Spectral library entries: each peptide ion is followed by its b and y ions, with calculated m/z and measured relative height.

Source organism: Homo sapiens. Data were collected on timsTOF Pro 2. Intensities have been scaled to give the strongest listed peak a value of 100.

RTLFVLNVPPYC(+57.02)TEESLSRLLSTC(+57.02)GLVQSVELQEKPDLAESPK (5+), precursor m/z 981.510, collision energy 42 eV
mz:422.756; ab:53; ion:b7++
mz:472.290; ab:100; ion:b8++
mz:492.772; ab:46; ion:y9++
mz:569.343; ab:40; ion:b10++
mz:617.377; ab:47; ion:b5
mz:730.461; ab:4; ion:b6
mz:730.890; ab:50; ion:b12++
mz:844.504; ab:41; ion:b7
mz:856.441; ab:30; ion:y8
mz:943.572; ab:34; ion:b8
mz:984.536; ab:8; ion:y9
mz:1034.052; ab:34; ion:y19++
mz:1054.030; ab:47; ion:b18++
mz:1114.067; ab:51; ion:y20++
mz:1208.107; ab:4; ion:y22++
mz:1245.165; ab:24; ion:b21++
mz:1288.681; ab:17; ion:b22++

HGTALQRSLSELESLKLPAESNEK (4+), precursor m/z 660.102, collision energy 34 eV
mz:387.685; ab:64; ion:y7++
mz:426.228; ab:55; ion:b8++
mz:477.230; ab:43; ion:y4
mz:482.770; ab:36; ion:b9++
mz:508.275; ab:22; ion:y9++
mz:526.286; ab:22; ion:b10++
mz:564.817; ab:52; ion:y10++
mz:590.807; ab:35; ion:b11++
mz:606.273; ab:48; ion:y5
mz:608.333; ab:45; ion:y11++
mz:647.349; ab:4; ion:b12++
mz:677.310; ab:37; ion:y6
mz:711.870; ab:100; ion:b13++
mz:729.396; ab:29; ion:y13++
mz:755.386; ab:75; ion:b14++
mz:774.363; ab:94; ion:y7
mz:811.928; ab:54; ion:b15++
mz:851.448; ab:20; ion:b8
mz:875.976; ab:47; ion:b16++
mz:887.447; ab:33; ion:y8
mz:932.518; ab:87; ion:b17++
mz:964.532; ab:29; ion:b9
mz:1015.542; ab:20; ion:y9
mz:1016.563; ab:29; ion:b19++
mz:1128.626; ab:37; ion:y10
mz:1215.658; ab:20; ion:y11
mz:1422.734; ab:7; ion:b13

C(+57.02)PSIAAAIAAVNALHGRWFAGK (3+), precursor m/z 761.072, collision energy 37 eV
mz:345.123; ab:41; ion:b3
mz:422.240; ab:42; ion:y4
mz:458.207; ab:29; ion:b4
mz:479.754; ab:60; ion:y8++
mz:529.244; ab:79; ion:b5
mz:571.815; ab:53; ion:y10++
mz:600.281; ab:25; ion:b6
mz:608.319; ab:25; ion:y5
mz:628.836; ab:43; ion:y11++
mz:671.318; ab:35; ion:b7
mz:713.889; ab:37; ion:y13++
mz:730.888; ab:41; ion:b15++
mz:749.407; ab:100; ion:y14++
mz:759.398; ab:24; ion:b16++
mz:784.402; ab:30; ion:b8
mz:805.949; ab:38; ion:y15++
mz:821.442; ab:30; ion:y7
mz:841.468; ab:55; ion:y16++
mz:855.439; ab:15; ion:b9
mz:876.986; ab:74; ion:y17++
mz:912.505; ab:45; ion:y18++
mz:926.476; ab:64; ion:b10
mz:958.501; ab:30; ion:y8
mz:969.047; ab:4; ion:y19++
mz:1012.563; ab:43; ion:y20++
mz:1025.545; ab:9; ion:b11
mz:1039.541; ab:27; ion:b20++
mz:1061.089; ab:28; ion:y21++
mz:1068.052; ab:39; ion:b21++
mz:1071.585; ab:25; ion:y9
mz:1139.588; ab:26; ion:b12
mz:1142.622; ab:22; ion:y10
mz:1210.625; ab:25; ion:b13
mz:1256.665; ab:32; ion:y11
mz:1323.709; ab:30; ion:b14
mz:1355.733; ab:13; ion:y12
mz:1426.770; ab:29; ion:y13
mz:1497.807; ab:18; ion:y14
mz:1610.891; ab:10; ion:y15

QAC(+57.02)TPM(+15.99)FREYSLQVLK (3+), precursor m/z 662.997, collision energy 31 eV
mz:260.197; ab:39; ion:y2
mz:461.181; ab:11; ion:b4
mz:487.324; ab:22; ion:y4
mz:568.327; ab:53; ion:y9++
mz:763.905; ab:100; ion:y12++
mz:814.429; ab:42; ion:y13++
mz:894.445; ab:44; ion:y14++
mz:929.963; ab:26; ion:y15++
mz:979.546; ab:35; ion:y8

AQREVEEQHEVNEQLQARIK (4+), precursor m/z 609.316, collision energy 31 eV
mz:244.171; ab:45; ion:y4++
mz:357.182; ab:86; ion:b6++
mz:364.742; ab:61; ion:y6++
mz:487.335; ab:100; ion:y4
mz:554.263; ab:12; ion:b9++
mz:599.849; ab:66; ion:y10++
mz:615.394; ab:41; ion:y5
mz:618.784; ab:54; ion:b10++
mz:664.370; ab:87; ion:y11++
mz:668.318; ab:44; ion:b11++
mz:713.358; ab:18; ion:b6
mz:725.339; ab:38; ion:b12++
mz:728.478; ab:36; ion:y6
mz:732.900; ab:51; ion:y12++
mz:789.861; ab:64; ion:b13++
mz:842.400; ab:6; ion:b7
mz:853.890; ab:86; ion:b14++
mz:856.536; ab:53; ion:y7
mz:925.971; ab:16; ion:y15++
mz:970.459; ab:39; ion:b8

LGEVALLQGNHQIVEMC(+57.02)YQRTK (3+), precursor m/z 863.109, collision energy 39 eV
mz:300.155; ab:60; ion:b3
mz:399.224; ab:7; ion:b4
mz:470.261; ab:38; ion:b5
mz:558.252; ab:30; ion:y8++
mz:583.345; ab:41; ion:b6
mz:630.838; ab:47; ion:b12++
mz:695.383; ab:29; ion:y5
mz:696.429; ab:35; ion:b7
mz:728.358; ab:48; ion:y11++
mz:736.915; ab:34; ion:b14++
mz:801.436; ab:100; ion:b15++
mz:824.488; ab:20; ion:b8
mz:853.909; ab:47; ion:y13++
mz:855.414; ab:7; ion:y6
mz:882.419; ab:77; ion:y14++
mz:946.449; ab:40; ion:y15++
mz:946.971; ab:20; ion:b17++
mz:986.455; ab:33; ion:y7
mz:1002.991; ab:16; ion:y16++
mz:1059.533; ab:29; ion:y17++
mz:1095.051; ab:49; ion:y18++
mz:1115.497; ab:15; ion:y8
mz:1132.611; ab:14; ion:b11
mz:1144.586; ab:37; ion:y19++
mz:1214.566; ab:34; ion:y9
mz:1237.618; ab:39; ion:y21++
mz:1260.670; ab:13; ion:b12
mz:1327.650; ab:21; ion:y10

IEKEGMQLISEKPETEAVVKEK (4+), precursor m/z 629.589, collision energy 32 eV
mz:243.134; ab:12; ion:b2
mz:301.697; ab:19; ion:y5++
mz:337.216; ab:17; ion:y6++
mz:371.229; ab:14; ion:b3
mz:404.250; ab:18; ion:y3
mz:408.700; ab:6; ion:b7++
mz:452.261; ab:21; ion:y8++
mz:465.242; ab:48; ion:b8++
mz:500.271; ab:22; ion:b4
mz:503.319; ab:17; ion:y4
mz:521.784; ab:13; ion:b9++
mz:557.293; ab:11; ion:b5
mz:565.300; ab:27; ion:b10++
mz:565.309; ab:14; ion:y10++
mz:602.387; ab:11; ion:y5
mz:629.356; ab:36; ion:y11++
mz:629.821; ab:21; ion:b11++
mz:673.424; ab:9; ion:y6
mz:688.333; ab:19; ion:b6
mz:693.869; ab:11; ion:b12++
mz:693.877; ab:14; ion:y12++
mz:737.393; ab:100; ion:y13++
mz:742.395; ab:19; ion:b13++
mz:793.935; ab:43; ion:y14++
mz:802.467; ab:22; ion:y7
mz:806.916; ab:21; ion:b14++
mz:816.392; ab:27; ion:b7
mz:850.477; ab:29; ion:y15++
mz:903.515; ab:12; ion:y8
mz:914.507; ab:10; ion:y16++
mz:921.961; ab:16; ion:b16++
mz:929.476; ab:13; ion:b8
mz:957.480; ab:19; ion:b17++
mz:1008.538; ab:19; ion:y18++
mz:1032.557; ab:8; ion:y9
mz:1042.560; ab:8; ion:b9
mz:1056.548; ab:18; ion:b19++
mz:1073.059; ab:18; ion:y19++
mz:1129.592; ab:22; ion:b10
mz:1129.610; ab:43; ion:y10
mz:1257.705; ab:16; ion:y11

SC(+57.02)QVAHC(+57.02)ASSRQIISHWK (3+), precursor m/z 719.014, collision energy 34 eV
mz:333.192; ab:28; ion:y2
mz:376.129; ab:37; ion:b3
mz:683.293; ab:27; ion:b6
mz:805.404; ab:47; ion:y13++
mz:890.457; ab:46; ion:y15++
mz:911.925; ab:100; ion:b16++

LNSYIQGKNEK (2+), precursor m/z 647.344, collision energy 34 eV
mz:315.166; ab:99; ion:b3
mz:478.230; ab:100; ion:b4
mz:518.293; ab:34; ion:y4
mz:575.315; ab:89; ion:y5
mz:591.314; ab:64; ion:b5
mz:703.373; ab:84; ion:y6
mz:776.394; ab:52; ion:b7
mz:816.457; ab:60; ion:y7
mz:904.489; ab:89; ion:b8
mz:979.521; ab:40; ion:y8
mz:1066.553; ab:34; ion:y9
mz:1180.596; ab:71; ion:y10

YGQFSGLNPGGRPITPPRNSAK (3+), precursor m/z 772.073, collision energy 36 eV
mz:221.092; ab:25; ion:b2
mz:349.151; ab:24; ion:b3
mz:496.219; ab:51; ion:b4
mz:540.812; ab:22; ion:y10++
mz:583.251; ab:16; ion:b5
mz:617.802; ab:20; ion:b12++
mz:618.862; ab:28; ion:y11++
mz:640.273; ab:15; ion:b6
mz:647.373; ab:30; ion:y12++
mz:724.410; ab:73; ion:y14++
mz:753.357; ab:23; ion:b7
mz:769.432; ab:13; ion:y7
mz:773.394; ab:25; ion:b15++
mz:781.432; ab:28; ion:y15++
mz:837.974; ab:48; ion:y16++
mz:866.484; ab:46; ion:y17++
mz:867.400; ab:18; ion:b8
mz:870.479; ab:20; ion:y8
mz:910.000; ab:60; ion:y18++
mz:964.452; ab:11; ion:b9
mz:983.534; ab:100; ion:y19++
mz:983.563; ab:20; ion:y9
mz:1047.564; ab:15; ion:y20++
mz:1076.074; ab:30; ion:y21++
mz:1080.616; ab:21; ion:y10
mz:1084.553; ab:19; ion:b21++
mz:1234.596; ab:4; ion:b12

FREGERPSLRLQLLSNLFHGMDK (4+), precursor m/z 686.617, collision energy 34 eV
mz:262.140; ab:66; ion:y2
mz:388.196; ab:100; ion:b6++
mz:393.180; ab:53; ion:y3
mz:450.202; ab:68; ion:y4
mz:587.261; ab:40; ion:y5
mz:619.283; ab:71; ion:b5
mz:734.329; ab:31; ion:y6
mz:735.402; ab:88; ion:b12++
mz:791.944; ab:86; ion:b13++
mz:848.486; ab:8; ion:b14++
mz:936.512; ab:58; ion:y16++
mz:949.024; ab:73; ion:b16++
mz:985.038; ab:39; ion:y17++
mz:1005.566; ab:67; ion:b17++
mz:1063.089; ab:43; ion:y18++
mz:1079.100; ab:56; ion:b18++
mz:1274.656; ab:18; ion:y11